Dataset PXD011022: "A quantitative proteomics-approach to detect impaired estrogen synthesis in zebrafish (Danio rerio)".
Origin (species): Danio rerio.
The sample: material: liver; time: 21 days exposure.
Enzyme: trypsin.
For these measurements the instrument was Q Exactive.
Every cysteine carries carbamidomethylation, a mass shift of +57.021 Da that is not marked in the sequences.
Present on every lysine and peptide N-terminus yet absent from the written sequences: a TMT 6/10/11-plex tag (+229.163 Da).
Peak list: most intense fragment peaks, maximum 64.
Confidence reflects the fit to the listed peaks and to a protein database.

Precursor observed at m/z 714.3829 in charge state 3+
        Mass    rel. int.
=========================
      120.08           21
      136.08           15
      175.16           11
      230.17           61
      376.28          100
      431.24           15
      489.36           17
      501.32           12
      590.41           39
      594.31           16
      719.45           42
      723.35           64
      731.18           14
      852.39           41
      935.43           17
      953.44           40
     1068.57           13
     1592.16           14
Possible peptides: {"NSYEETLDQLETLK": 0.99}
Formula: C88[13C]8H155N19[15N]2O33
Intensity explained: 85%
Bond coverage: 9 of 13
Precursor neutral mass: 2140.127 Da
Stretches of unproven order: N1-S2, L7-L10
Fragment annotation:
136.08 immonium Y
230.17 intact tag
376.28 y1
431.24 b2
489.36 y2
590.41 y3
594.31 b3
719.45 y4
723.35 b4
852.39 b5
935.43 b6-H2O
953.44 b6